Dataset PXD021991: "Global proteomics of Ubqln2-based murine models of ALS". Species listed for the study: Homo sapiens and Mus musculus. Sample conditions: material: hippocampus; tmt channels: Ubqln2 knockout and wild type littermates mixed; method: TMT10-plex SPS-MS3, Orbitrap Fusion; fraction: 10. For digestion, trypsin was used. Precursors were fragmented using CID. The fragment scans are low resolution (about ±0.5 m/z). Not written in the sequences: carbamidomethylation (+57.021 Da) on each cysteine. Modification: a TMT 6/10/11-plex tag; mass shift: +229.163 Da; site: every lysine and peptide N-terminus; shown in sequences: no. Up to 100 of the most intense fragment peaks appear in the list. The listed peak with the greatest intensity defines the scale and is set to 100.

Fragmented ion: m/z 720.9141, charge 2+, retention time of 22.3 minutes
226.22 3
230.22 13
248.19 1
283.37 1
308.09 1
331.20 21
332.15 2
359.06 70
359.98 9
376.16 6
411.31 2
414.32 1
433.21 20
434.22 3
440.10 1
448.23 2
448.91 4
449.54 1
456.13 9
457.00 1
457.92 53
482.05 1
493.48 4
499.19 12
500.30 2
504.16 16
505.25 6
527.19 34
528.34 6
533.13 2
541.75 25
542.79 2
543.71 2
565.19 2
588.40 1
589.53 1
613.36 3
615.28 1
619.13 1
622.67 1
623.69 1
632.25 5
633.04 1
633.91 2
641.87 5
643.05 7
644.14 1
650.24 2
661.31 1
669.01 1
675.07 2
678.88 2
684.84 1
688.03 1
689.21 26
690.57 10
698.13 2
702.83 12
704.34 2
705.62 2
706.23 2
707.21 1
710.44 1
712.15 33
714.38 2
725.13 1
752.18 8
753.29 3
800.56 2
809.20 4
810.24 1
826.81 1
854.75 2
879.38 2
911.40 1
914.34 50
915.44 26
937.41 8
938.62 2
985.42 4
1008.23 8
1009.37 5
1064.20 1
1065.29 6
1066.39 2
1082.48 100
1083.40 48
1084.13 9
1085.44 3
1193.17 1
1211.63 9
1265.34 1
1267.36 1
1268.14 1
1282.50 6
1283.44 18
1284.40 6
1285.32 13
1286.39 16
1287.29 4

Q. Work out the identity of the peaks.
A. 331.20 [a1+], 359.06 [b1+], 359.98 [b1+ iso1], 376.16 [y1+], 433.21 [y2+], 434.22 [y2+ iso1], 456.13 [b2+], 457.00 [b2+ iso1], 457.92 [y7++], 499.19 [a3+], 504.16 [y3+], 505.25 [y3+ iso1], 527.19 [b3+], 528.34 [b3+ iso1], 541.75 [y9++], 632.25 [y4+], 689.21 [y5+], 712.15 [prec-H2O++], 752.18 [b5+], 753.29 [b5+ iso1], 809.20 [b6+], 810.24 [b6+ iso1], 914.34 [y7+], 915.44 [y7+ iso1], 937.41 [b7+], 985.42 [y8+], 1065.29 [b9+], 1066.39 [b9+ iso1], 1082.48 [y9+], 1083.40 [y9+ iso1]

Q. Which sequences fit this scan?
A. EPAPQGQAGK
Probability correct: 99%

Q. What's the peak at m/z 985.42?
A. What appears at m/z 985.42 is y8+, namely the last 8 residues (APQGQAGK), charge 1+.